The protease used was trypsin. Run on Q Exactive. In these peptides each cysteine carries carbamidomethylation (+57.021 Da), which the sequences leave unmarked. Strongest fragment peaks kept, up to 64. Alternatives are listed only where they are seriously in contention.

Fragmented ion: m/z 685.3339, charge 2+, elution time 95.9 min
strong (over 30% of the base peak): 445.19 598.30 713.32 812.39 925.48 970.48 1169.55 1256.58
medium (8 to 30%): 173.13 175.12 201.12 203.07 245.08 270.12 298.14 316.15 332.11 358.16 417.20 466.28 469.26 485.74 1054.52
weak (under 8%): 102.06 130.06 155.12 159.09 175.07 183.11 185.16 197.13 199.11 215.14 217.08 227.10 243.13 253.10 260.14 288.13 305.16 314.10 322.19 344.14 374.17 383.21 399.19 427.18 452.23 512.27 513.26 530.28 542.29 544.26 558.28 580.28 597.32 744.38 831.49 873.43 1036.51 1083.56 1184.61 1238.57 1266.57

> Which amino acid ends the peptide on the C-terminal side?
Arginine (R)

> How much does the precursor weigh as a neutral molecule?
A neutral mass of 1368.653 Da follows from (m/z − 1.00728) × 2.

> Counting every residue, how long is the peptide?
Residues: 11.

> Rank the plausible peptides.
#1 ISDEIVDEFFR 99%

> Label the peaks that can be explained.
mz,ion
102.06,immonium E
173.13,a2
175.07,internal SD-28
175.12,y1
183.11,b2-18
201.12,b2
203.07,internal SD
215.14,internal EI-28
217.08,internal DE-28
243.13,internal EI
245.08,internal DE
298.14,b3-18
305.16,y2-17
314.10,internal SDE-18
316.15,b3
322.19,y2
332.11,internal SDE
344.14,internal VDE
358.16,internal DEI
417.20,a4
427.18,b4-18
445.19,b4
452.23,y3-17
469.26,y3
530.28,a5
558.28,b5
580.28,y4-18
598.30,y4
713.32,y5
812.39,y6
925.48,y7
1036.51,y8-18
1054.52,y8
1169.55,y9
1238.57,y10-18
1256.58,y10
Probably mixed in: WTLPEFMPPPR/2 at m/z 685.85, with b2 288.13, y4 466.28, y5 597.32, y6 744.38, y7 873.43, y8 970.48, y9 1083.56, y10 1184.61